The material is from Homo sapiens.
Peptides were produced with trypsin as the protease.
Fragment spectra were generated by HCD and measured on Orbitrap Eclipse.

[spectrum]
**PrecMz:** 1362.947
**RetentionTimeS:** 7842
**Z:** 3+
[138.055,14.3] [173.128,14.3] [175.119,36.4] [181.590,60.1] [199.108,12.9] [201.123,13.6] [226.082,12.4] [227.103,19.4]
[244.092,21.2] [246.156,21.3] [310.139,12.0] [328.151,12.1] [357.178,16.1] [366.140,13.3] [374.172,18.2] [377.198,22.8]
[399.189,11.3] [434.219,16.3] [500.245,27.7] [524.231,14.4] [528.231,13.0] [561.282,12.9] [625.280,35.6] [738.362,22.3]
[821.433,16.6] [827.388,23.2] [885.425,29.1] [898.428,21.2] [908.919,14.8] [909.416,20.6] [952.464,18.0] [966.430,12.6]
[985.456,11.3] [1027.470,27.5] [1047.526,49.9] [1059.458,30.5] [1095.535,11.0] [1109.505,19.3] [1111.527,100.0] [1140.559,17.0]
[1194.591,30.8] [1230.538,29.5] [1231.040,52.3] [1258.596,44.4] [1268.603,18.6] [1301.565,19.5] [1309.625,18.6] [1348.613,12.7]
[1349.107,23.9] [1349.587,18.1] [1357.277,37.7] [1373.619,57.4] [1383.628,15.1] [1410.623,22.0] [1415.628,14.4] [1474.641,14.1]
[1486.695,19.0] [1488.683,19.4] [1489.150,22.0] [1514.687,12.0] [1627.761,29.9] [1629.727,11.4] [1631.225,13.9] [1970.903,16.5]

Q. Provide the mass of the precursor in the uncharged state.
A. Applying (m/z − 1.00728) × 3 yields 4085.819 Da.

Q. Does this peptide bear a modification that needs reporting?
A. Yes, this peptide carries deamidation on N23 and oxidation on M34.

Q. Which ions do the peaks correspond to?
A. 175.119 = y1 | 246.156 = y2 | 377.198 = y3 | 524.231 = y4 | 625.280 = y5 | 738.362 = y6 | 885.425 = y7 | 1111.527 = y9 | 1258.596 = y10 | 1373.619 = y11 | 1486.695 = y12 | 908.919 = y16(2+) | 966.430 = y17(2+) | 1059.458 = y19(2+) | 1230.538 = y22(2+) | 201.123 = b2 | 500.245 = b5 | 827.388 = b8 | 898.428 = b9 | 1027.470 = b10 | 1140.559 = b11 | 1268.603 = b12 | 1383.628 = b13 | 1514.687 = b14 | 1627.761 = b15 | 561.282 = y5-64 | 821.433 = y7-64 | 434.219 = y7-18(2+) | 1047.526 = y9-64 | 1194.591 = y10-64 | 1309.625 = y11-64 | 173.128 = a2 | 1357.277 = precursor-17(3+) | 199.108 = internal PT | 227.103 = internal PE | 244.092 = internal QD | 310.139 = internal PTE-18 | 328.151 = internal PTE | 357.178 = internal LQD | 374.172 = internal FPE | 399.189 = internal PTEA | 528.231 = internal PTEAE | 909.416 = y16(2+) M+1 | 1231.040 = y22(2+) M+1

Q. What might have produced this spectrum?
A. SLGQNPTEAELQDMINEVDADGN[Deamidated]GTIDFPEFLTM[Oxidation]MAR - 85%; else SLGQNPTEAELQDMINEVDADGN[Deamidated]GTIDFPEFLTMM[Oxidation]AR - 5%
Localization is not certain.